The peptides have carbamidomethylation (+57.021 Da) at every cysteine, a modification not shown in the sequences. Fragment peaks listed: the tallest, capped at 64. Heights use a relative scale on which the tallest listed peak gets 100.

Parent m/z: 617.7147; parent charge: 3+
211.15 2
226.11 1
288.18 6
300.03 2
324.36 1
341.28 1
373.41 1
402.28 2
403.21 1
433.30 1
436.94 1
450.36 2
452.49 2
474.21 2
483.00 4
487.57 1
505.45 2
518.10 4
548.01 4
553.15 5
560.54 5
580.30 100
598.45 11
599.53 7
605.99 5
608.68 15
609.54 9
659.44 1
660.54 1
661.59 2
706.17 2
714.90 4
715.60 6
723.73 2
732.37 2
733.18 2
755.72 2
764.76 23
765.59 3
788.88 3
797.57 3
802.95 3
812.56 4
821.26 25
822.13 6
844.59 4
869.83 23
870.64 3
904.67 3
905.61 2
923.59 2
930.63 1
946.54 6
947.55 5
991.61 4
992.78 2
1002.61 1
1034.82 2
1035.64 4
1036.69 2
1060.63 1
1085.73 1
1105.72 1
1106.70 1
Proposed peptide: IPIVNTKGESTIPLIKK [99%]
Modified residues: none
Share of listed intensity explained: 53%
Protein: Transaldolase (NWMN_1672, A0A0H3K955)
Observed mass: 1850.122 Da
Residues the ladder does not order: N5-S10, T11-I12, P13-L14
Fragment assignments: y16(3+) or y5-18 = 580.30, y5 = 598.45, y13(2+) = 714.90, b14(2+) = 732.37, y14(2+) = 764.76, b15(2+) = 788.88, y7 = 812.56, y15(2+) = 821.26, y16(2+) = 869.83

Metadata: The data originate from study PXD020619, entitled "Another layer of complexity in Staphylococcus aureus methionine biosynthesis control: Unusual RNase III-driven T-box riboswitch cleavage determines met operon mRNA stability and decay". This sample is of Staphylococcus aureus subsp. aureus str. Newman origin. The digest was prepared with trypsin. Low-resolution MS/MS; allow 0.5 m/z on fragment masses.